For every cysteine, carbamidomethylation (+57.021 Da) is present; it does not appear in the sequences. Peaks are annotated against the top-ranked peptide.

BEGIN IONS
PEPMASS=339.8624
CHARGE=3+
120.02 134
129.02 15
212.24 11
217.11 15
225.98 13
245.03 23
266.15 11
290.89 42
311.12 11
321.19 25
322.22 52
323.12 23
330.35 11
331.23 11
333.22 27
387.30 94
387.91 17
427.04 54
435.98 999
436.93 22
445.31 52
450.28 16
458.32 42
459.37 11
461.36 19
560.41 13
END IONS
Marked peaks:
  333.22 y3
  461.36 y4
  560.41 y5
  387.30 y7 2+
  435.98 y8 2+
  458.32 b4
  120.02 immonium F
  459.37 b4 isotope
Proposed sequence: FPNVVKGEK
ID confidence: near certain, 99%
Modified residues: none
Elemental formula: C47H76N12O13
Calculated mass: 1016.5655 Da
Precursor mass error: -0.1 ppm
Matched intensity: 76%
Bond coverage: 5 of 8
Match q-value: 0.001
Protein: Tropomodulin-3 (Tmod3, Q9JHJ0)
Residues: 164-172
Species: Mus musculus
Order not fixed by the main ion series: N3-V4, G7-K9

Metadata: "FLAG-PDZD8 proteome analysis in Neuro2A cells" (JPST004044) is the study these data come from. Sample origin: Mus musculus. Sample details: strain: Neuro2A; material: cells; extract: FLAG immunoprecipitate. Peptides were produced with trypsin as the protease. The mass spectrometer used for acquisition was LTQ Orbitrap. Expect fragment mass errors of up to 0.5 m/z.